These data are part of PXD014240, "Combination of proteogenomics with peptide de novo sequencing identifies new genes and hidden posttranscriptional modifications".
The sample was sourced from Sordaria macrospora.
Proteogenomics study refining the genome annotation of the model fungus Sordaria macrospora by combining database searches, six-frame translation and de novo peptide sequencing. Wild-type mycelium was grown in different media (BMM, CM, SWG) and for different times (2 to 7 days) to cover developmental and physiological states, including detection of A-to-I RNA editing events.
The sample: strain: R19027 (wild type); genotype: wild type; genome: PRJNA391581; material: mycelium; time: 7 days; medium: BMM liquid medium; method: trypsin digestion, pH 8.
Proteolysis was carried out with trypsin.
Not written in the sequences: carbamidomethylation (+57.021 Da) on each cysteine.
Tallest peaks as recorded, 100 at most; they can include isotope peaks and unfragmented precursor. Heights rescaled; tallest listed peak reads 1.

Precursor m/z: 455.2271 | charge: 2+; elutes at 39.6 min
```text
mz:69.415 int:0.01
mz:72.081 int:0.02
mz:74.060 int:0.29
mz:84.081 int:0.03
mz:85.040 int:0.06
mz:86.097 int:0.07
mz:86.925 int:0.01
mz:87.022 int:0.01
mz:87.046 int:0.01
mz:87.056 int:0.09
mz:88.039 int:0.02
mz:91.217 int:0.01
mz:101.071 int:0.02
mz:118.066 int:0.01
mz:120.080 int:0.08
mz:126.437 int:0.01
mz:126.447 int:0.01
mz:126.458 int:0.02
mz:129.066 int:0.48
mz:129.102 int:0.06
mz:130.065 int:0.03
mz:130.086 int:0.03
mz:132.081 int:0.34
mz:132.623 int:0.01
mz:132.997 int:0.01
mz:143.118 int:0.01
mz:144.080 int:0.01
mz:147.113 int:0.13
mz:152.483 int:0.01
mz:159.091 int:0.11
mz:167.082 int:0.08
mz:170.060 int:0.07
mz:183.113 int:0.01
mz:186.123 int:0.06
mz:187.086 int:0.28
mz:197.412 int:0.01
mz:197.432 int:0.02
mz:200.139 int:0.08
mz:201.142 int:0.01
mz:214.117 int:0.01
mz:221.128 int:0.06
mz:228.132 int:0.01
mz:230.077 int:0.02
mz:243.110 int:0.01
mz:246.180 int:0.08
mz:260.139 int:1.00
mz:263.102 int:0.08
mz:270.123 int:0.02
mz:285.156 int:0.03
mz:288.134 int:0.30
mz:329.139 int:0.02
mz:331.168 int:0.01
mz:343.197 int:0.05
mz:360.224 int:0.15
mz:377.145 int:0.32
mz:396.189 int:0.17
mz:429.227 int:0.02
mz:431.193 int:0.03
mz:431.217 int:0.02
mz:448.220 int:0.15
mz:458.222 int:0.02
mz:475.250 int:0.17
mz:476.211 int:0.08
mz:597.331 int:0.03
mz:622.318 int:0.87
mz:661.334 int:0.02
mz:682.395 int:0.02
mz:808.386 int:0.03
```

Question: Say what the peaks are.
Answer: 260.139 (a2), 622.318 (y5), 377.145 (int(FDN)), 288.134 (b2), 74.060 (a1), 475.250 (y4), 396.189 (y6-NH3^2+), 360.224 (y3), 147.113 (y1), 159.091 (imm W), 87.056 (imm N), 246.180 (y2), 120.080 (imm F), 263.102 (int(FD)), 476.211 (int(FDNV)), 186.123 (int(NV-CO)), 129.102 (y1-H2O), 343.197 (y3-NH3), 84.081 (imm K-NH3), 130.086 (y1-NH3), 72.081 (imm V), 270.123 (b2-H2O), 230.077 (int(DN)), 458.222 (y4-NH3), 88.039 (imm D), 214.117 (int(NV))

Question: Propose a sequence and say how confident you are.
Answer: TWFDNVK - 99%

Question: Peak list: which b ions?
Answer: b2.